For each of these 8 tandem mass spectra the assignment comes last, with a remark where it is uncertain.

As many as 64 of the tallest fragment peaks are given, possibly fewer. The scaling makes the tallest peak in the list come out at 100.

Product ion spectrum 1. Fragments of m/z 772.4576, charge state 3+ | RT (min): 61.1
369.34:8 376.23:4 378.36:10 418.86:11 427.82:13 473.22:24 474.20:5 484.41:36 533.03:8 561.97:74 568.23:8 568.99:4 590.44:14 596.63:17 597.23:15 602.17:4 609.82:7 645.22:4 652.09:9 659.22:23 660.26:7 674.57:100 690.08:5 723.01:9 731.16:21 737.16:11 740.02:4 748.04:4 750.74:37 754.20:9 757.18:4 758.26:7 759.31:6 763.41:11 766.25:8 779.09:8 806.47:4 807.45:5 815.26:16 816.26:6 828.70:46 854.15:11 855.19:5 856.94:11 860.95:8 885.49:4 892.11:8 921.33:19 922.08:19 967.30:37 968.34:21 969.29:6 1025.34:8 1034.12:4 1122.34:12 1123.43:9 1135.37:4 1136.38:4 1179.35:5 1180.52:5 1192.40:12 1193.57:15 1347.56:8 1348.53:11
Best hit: (tmt)-VTTHSVLPAGPPLGVGEPK(tmt) at M+1 - firm
Mods: a TMT 6/10/11-plex tag on the N-terminus and a TMT 6/10/11-plex tag on K19
From protein: Neuronal tyrosine-phosphorylated phosphoinositide-3-kinase adapter 1 (Nyap1, Q6PFX7)
Precursor neutral mass: 2314.351 Da (M+1 peak)
Annotated peaks:
m/z 376.23: y1
m/z 473.22: y2
m/z 602.17: y3
m/z 659.22: y4
m/z 758.26: y5
m/z 815.26: y6
m/z 1025.34: y8
m/z 1122.34: y9
m/z 561.97: y9++
m/z 1179.35: y10
m/z 590.44: y10++
m/z 1347.56: y12
m/z 674.57: y12++
m/z 731.16: y13++
m/z 378.36: b5++
m/z 854.15: b6
m/z 427.82: b6++
m/z 967.30: b7
m/z 484.41: b7++
m/z 1135.37: b9
m/z 568.23: b9++
m/z 1192.40: b10
m/z 596.63: b10++
m/z 645.22: b11++
m/z 750.74: b13++
m/z 779.09: b14++
m/z 828.70: b15++
m/z 856.94: b16++
m/z 921.33: b17++
m/z 737.16: b5-H2O
m/z 766.25: precursor-H2O+++
m/z 474.20: y2 M+1
m/z 660.26: y4 M+1
m/z 816.26: y6 M+1
m/z 855.19: b6 M+1
m/z 968.34: b7 M+1
m/z 1123.43: y9 M+1

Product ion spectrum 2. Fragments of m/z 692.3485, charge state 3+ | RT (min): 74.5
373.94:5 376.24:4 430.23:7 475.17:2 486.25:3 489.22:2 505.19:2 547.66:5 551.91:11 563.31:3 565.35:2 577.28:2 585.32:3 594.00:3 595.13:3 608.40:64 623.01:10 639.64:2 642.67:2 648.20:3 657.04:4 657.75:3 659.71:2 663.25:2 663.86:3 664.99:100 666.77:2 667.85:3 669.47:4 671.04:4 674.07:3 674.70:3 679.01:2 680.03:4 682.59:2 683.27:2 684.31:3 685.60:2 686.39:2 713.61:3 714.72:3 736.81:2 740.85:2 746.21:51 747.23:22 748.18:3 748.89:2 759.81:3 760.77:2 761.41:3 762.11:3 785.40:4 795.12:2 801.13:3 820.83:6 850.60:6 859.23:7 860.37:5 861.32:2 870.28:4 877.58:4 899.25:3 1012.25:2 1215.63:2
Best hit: no confident match
Precursor neutral mass: 2074.024 Da

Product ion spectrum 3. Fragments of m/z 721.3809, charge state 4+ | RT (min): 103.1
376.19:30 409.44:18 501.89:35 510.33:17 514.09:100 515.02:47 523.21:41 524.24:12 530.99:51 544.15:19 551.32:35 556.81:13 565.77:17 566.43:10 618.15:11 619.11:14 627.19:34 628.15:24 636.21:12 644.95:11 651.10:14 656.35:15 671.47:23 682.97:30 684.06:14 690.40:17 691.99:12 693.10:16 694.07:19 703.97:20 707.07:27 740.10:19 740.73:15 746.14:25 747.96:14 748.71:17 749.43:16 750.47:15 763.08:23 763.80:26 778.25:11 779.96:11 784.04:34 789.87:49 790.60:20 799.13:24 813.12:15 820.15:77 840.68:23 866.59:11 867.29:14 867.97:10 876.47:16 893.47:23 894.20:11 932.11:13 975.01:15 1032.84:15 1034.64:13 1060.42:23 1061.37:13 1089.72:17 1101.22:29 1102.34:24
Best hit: (tmt)-ASGVC(cam)IDSESFLTTASIVSVLPQNR at M+2 - good
Mods: a TMT 6/10/11-plex tag on the N-terminus and carbamidomethylation on C5
From protein: Secernin-1 (Scrn1, Q9CZC8)
Precursor neutral mass: 2881.494 Da (M+2 peak)
Annotated peaks:
m/z 514.09: y4
m/z 627.19: y5
m/z 867.29: y16++
m/z 975.01: y18++
m/z 1032.84: y19++
m/z 748.71: b12++
m/z 799.13: b13++
m/z 1034.64: b18++
m/z 789.87: b13-H2O++

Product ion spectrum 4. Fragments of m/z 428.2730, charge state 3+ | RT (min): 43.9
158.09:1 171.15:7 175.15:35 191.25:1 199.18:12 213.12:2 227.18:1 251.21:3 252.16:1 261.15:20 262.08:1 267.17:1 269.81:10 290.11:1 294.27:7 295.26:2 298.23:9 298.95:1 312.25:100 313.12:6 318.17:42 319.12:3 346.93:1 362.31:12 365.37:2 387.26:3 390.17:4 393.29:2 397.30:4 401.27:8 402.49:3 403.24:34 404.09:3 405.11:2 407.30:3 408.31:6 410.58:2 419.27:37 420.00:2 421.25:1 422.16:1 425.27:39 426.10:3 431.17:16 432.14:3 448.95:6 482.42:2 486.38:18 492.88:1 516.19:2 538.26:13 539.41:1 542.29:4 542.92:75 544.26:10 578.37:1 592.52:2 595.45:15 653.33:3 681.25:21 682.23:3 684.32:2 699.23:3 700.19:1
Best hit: VVLIGGK(tmt)PDR - firm
Mods: a TMT 6/10/11-plex tag on K7
From protein: Heterogeneous nuclear ribonucleoprotein K (Hnrnpk, P61979)
Precursor neutral mass: 1281.797 Da
Annotated peaks:
m/z 175.15: y1
m/z 387.26: y3
m/z 401.27: y5++
m/z 486.38: y7++
m/z 542.92: y8++
m/z 362.31: y8+++
m/z 592.52: y9++
m/z 199.18: b2
m/z 312.25: b3
m/z 425.27: b4
m/z 448.95: b7++
m/z 294.27: b3-H2O
m/z 407.30: b4-H2O
m/z 261.15: b6-H2O++
m/z 171.15: a2
m/z 426.10: b4 M+1

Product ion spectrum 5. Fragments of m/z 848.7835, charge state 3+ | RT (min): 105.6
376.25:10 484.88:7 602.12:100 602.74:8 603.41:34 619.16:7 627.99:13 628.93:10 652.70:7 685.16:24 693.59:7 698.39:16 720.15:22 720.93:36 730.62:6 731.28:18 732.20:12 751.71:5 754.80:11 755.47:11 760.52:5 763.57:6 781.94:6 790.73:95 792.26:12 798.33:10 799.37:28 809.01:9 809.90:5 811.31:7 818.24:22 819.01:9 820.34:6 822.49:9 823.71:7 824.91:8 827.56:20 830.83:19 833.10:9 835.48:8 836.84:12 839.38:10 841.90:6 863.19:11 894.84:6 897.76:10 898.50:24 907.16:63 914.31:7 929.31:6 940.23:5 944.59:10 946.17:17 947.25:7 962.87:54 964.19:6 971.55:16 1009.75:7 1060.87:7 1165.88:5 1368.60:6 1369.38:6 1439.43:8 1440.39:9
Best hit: (tmt)-MMILYC(cam)TLLASAQSEPEK(tmt) at M+1 - good
Mods: a TMT 6/10/11-plex tag on the N-terminus, carbamidomethylation on C6 and a TMT 6/10/11-plex tag on K18
From protein: U5 small nuclear ribonucleoprotein 200 kDa helicase (Snrnp200, Q6P4T2)
Precursor neutral mass: 2543.329 Da (M+1 peak)
Annotated peaks:
m/z 376.25: y1
m/z 602.12: y3
m/z 731.28: y4
m/z 818.24: y5
m/z 946.17: y6
m/z 751.71: y12++
m/z 1368.60: b9
m/z 685.16: b9++
m/z 1439.43: b10
m/z 720.15: b10++
m/z 799.37: b12++
m/z 907.16: b14++
m/z 971.55: b15++
m/z 929.31: y6-NH3
m/z 754.80: b11-H2O++
m/z 897.76: b14-H2O++
m/z 863.19: b13++ or b5-H2O
m/z 962.87: b15-H2O++ or b15-NH3++
m/z 947.25: y6 M+1

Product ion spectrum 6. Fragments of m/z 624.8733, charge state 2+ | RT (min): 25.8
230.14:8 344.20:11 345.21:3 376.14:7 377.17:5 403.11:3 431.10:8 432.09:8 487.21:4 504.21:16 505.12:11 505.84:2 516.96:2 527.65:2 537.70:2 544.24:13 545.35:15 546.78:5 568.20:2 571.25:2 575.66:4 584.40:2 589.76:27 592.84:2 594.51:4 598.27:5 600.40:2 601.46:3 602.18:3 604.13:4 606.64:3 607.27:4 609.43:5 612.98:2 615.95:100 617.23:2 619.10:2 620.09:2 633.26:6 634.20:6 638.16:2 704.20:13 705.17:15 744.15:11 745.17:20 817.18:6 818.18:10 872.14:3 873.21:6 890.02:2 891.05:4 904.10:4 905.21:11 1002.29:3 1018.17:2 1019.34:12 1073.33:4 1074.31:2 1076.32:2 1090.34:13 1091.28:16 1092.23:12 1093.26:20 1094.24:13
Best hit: (tmt)-NSLAEQK(tmt) at M+1 - firm
Mods: a TMT 6/10/11-plex tag on the N-terminus and a TMT 6/10/11-plex tag on K7
From protein: Calcium-independent phospholipase A2-gamma (Pnpla8, Q8K1N1)
Precursor neutral mass: 1247.732 Da (M+1 peak)
Annotated peaks:
m/z 376.14: y1
m/z 504.21: y2
m/z 633.26: y3
m/z 704.20: y4
m/z 344.20: b1
m/z 431.10: b2
m/z 544.24: b3
m/z 744.15: b5
m/z 487.21: y2-NH3
m/z 598.27: b4-NH3
m/z 403.11: a2

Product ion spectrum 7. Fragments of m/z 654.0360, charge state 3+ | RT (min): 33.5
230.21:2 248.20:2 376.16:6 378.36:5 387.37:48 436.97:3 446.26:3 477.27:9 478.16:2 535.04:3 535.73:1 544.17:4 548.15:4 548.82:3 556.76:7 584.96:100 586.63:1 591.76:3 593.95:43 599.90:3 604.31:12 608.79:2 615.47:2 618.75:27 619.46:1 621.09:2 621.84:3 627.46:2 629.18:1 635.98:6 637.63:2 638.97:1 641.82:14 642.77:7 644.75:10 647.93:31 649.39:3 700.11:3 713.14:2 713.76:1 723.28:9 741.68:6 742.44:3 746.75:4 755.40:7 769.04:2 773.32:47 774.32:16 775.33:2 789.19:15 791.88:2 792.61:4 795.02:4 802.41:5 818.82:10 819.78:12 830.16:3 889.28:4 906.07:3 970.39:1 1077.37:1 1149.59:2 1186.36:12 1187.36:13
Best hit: (tmt)-GATQGPSTGTVPQATK(tmt) at M+1 - good
Mods: a TMT 6/10/11-plex tag on the N-terminus and a TMT 6/10/11-plex tag on K16
From protein: Zinc finger protein 830 (Znf830, Q8R1N0)
Precursor neutral mass: 1959.086 Da (M+1 peak)
Annotated peaks:
m/z 376.16: y1
m/z 477.27: y2
m/z 548.15: y3
m/z 773.32: y5
m/z 387.37: y5++
m/z 544.17: b10++
m/z 1186.36: b11
m/z 593.95: b11++
m/z 755.40: y5-H2O
m/z 649.39: y11-H2O++
m/z 723.28: b6-H2O
m/z 584.96: b11-H2O++
m/z 647.93: precursor-H2O+++
m/z 478.16: y2 M+1
m/z 774.32: y5 M+1

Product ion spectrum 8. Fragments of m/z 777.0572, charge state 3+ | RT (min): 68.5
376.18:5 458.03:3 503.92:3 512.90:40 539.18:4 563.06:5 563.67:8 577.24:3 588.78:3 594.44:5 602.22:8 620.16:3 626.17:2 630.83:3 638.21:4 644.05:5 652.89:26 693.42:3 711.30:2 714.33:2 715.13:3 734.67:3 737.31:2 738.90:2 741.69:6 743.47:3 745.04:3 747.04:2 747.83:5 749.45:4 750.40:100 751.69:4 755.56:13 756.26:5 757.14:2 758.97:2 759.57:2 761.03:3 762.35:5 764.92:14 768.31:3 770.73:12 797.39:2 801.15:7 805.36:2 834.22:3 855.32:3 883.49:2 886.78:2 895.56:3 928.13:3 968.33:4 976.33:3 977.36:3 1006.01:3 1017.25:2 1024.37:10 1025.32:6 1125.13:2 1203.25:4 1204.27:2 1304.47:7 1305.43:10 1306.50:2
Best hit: (tmt)-LNYPENGWTPGEDSYK(tmt) at M+1 - firm
Mods: a TMT 6/10/11-plex tag on the N-terminus and a TMT 6/10/11-plex tag on K16
From protein: Neuropilin-1 (Nrp1, P97333)
Precursor neutral mass: 2328.150 Da (M+1 peak)
Annotated peaks:
m/z 376.18: y1
m/z 539.18: y2
m/z 626.17: y3
m/z 1024.37: y7
m/z 512.90: y7++
m/z 563.67: y8++
m/z 741.69: y11++
m/z 620.16: b3
m/z 1304.47: b9
m/z 652.89: b9++
m/z 770.73: precursor-H2O+++
m/z 1025.32: y7 M+1

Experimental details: Taxonomy: Mus musculus. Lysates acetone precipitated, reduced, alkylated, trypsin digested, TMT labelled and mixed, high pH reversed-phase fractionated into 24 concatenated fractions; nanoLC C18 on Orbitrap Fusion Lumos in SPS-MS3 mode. Proteins were cut into peptides with trypsin. The experiment used CID for fragmentation. Fragment m/z values are accurate only to about 0.5.